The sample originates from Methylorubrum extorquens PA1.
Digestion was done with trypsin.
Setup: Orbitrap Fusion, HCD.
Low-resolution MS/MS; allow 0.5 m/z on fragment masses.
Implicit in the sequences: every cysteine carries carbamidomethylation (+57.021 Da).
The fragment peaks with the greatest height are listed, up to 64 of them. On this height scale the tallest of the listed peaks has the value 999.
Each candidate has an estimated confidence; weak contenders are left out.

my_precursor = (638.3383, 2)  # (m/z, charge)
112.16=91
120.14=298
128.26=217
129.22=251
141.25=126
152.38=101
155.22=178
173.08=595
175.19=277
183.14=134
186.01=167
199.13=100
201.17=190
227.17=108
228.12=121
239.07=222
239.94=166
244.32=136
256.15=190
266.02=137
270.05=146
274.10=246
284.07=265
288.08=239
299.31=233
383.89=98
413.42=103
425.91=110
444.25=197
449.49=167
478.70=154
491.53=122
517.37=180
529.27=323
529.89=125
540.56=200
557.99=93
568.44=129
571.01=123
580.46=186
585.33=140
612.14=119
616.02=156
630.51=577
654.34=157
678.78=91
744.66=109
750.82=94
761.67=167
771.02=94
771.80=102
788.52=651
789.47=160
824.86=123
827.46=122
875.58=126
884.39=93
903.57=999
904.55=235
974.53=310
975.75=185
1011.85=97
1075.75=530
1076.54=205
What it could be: {"VTTADGTWGLVR": 0.99}
Mods: none; Chemical formula: C56H90N16O18; Error: +0.1 ppm; Explained intensity: 41%; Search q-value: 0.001; Precursor neutral mass: 1274.662 Da; Order taken from the database: V1-T2, G6-T7, G9-V11
What each peak is: a2 = 173.08, y1 = 175.19, b2-H2O = 183.14, b2 = 201.17, y2 or a3 = 274.10, y4 = 444.25, a6 = 517.37, y5 = 630.51, y7 = 788.52, y7+i = 789.47, y8 = 903.57, y8+i = 904.55, y9 = 974.53, y10 = 1075.75